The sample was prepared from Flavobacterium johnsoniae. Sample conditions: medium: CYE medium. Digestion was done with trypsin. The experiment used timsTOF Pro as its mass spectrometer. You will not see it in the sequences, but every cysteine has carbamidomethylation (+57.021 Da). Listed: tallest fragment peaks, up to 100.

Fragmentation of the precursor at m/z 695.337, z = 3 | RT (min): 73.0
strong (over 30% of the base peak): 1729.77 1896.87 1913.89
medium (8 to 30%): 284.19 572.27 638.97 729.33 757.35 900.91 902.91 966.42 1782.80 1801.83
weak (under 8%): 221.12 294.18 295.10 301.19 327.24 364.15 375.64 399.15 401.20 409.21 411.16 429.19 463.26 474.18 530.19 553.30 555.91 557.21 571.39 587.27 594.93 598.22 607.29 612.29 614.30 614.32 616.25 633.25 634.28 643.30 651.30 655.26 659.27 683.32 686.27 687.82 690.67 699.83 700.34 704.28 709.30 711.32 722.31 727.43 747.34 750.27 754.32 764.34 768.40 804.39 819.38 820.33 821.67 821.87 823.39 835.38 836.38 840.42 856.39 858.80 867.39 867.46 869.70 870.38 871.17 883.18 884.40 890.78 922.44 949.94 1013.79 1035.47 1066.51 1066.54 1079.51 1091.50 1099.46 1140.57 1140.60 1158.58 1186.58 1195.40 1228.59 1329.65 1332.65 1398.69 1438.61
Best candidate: AVIASEDATFLTHN(deam)GFDFK
Confidence: 90%
Could also be: none close
PTMs: deamidation on N14
Calculated monoisotopic mass: 2082.9898 Da
Cleavages seen: 10 of 18
Precursor neutral mass: 2082.989 Da
Order not shown by the fragments: A1-V2, A8-F10, T12-F16, F18-K19
Fragment ions: 284.19 b3, 294.18 y2, 409.21 y3, 411.16 int. THN(deam)G, 553.30 b6-H2O, 699.83 y12++, 757.35 y13++, 821.87 y14++, 840.42 b9-H2O, 856.39 y15-H2O++, 900.91 y16++, 966.42 y8, 1079.51 y9, 1398.69 y12, 1729.77 y15, 1782.80 y16-H2O, 1896.87 y17-NH3, 1913.89 y17